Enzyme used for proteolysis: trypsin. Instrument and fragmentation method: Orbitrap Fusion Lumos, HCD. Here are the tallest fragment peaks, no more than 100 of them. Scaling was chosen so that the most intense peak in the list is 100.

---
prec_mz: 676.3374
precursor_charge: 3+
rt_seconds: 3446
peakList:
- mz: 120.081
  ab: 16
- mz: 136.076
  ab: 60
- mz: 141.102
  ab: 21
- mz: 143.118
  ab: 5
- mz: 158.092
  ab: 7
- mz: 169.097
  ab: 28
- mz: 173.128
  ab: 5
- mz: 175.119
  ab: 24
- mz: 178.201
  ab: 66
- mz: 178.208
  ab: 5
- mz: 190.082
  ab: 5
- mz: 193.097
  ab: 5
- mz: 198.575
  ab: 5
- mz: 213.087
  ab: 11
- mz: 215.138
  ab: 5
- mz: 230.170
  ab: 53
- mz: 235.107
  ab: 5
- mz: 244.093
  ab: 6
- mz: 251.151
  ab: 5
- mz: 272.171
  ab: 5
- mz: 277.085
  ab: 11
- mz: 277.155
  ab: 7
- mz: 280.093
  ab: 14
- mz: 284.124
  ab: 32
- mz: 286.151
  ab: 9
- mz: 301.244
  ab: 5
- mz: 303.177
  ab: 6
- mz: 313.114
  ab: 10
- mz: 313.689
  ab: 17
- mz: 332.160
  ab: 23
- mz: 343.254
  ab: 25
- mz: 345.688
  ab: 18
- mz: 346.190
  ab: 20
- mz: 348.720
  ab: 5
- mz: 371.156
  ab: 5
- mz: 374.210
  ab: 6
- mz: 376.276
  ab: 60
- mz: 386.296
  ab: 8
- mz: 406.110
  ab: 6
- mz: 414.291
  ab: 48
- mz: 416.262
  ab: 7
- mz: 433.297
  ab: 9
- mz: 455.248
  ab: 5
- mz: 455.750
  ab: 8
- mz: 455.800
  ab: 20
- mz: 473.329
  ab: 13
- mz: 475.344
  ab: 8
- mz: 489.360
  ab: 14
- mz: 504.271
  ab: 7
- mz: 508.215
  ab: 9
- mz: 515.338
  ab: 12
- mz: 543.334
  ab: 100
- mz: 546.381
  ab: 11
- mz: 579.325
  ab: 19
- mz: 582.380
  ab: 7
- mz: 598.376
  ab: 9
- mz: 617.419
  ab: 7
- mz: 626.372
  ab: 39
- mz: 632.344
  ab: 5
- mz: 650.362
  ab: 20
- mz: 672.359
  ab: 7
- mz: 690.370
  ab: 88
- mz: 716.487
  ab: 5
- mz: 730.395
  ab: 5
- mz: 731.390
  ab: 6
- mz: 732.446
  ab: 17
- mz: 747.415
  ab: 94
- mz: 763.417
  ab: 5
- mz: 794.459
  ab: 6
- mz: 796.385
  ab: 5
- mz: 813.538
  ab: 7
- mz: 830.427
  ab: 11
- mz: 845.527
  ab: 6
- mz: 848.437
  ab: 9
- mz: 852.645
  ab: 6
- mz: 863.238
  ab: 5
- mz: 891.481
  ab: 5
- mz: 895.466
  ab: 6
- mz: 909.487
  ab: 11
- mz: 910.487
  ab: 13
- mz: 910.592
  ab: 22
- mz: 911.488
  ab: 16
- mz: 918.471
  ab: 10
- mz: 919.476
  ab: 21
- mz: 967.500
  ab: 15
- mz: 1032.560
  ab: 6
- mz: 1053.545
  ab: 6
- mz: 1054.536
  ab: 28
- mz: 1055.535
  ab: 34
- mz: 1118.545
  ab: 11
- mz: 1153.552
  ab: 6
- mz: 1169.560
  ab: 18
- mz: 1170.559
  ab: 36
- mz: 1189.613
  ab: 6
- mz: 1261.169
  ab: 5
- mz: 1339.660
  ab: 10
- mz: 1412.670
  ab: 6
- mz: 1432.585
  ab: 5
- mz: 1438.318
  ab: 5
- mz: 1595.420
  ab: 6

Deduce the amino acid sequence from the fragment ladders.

Since the precursor at m/z 676.3374 has charge 3+, its neutral mass is 2025.990 Da.

y series, read from the C-terminus, beginning at water plus a proton (19.018):
y1 175.119: +156.101 = R
y(n) 303.177: +128.058 = a gap (could be Q, or A + G, in either order)
y(n) 416.262: +113.085 = L/I
y(n) 579.325: +163.063 = Y
y(n) 650.362: +71.037 = A
y(n) 747.415: +97.053 = P
y(n) 910.487: +163.072 = Y
y(n) 967.500: +57.013 = G
y(n) 1054.536: +87.036 = S
y(n) 1169.560: +115.024 = D
Difference between MH+ and the last y ion: 857.44 = a gap (residues unknown)

We read the b series from the N-terminus, starting from a proton (1.007):
b1 343.254: +342.247 = L/I with the terminal +229.16
b2 414.291: +71.037 = A
b3 543.334: +129.043 = E
b4 690.370: +147.036 = M(+15.99)

Joining the ladders at b 690.370 and y 1169.560: 168.07 = a gap (could be A + P, in either order)

From these steps alone: (+229.16)-LAEM(+15.99){168.07}DSGYPAYL{128.058}R. Read L as L or I.

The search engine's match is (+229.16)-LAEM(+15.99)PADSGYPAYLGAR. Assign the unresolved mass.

- PA: calculated 168.090, observed 168.07
- GA: calculated 128.059, observed 128.058
Peptide mass: 2026.003 Da (calculated).

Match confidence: 90%
Fragment assignments: {"immonium Y": 136.076, "y1-NH3": 158.092, "y1": 175.119, "tag ion": 230.170, "int PAD": 284.124, "y3-NH3": 286.151, "y3": 303.177, "int YPA": 332.160, "b1": 343.254, "int PADS": 371.156, "y7^2": 374.210, "a2": 386.296, "b2": 414.291, "y4": 416.262, "a3": 515.338, "b3": 543.334, "y5": 579.325, "b4-CH4SO": 626.372, "y6": 650.362, "b4-H2O": 672.359, "b4": 690.370, "y7-NH3": 730.395, "y7": 747.415, "b6-CH4SO": 794.459, "b7-CH4SO": 909.487, "y8": 910.487, "y9": 967.500, "b9-CH4SO": 1053.545, "y10": 1054.536, "y10 M+1": 1055.535, "y11": 1169.560}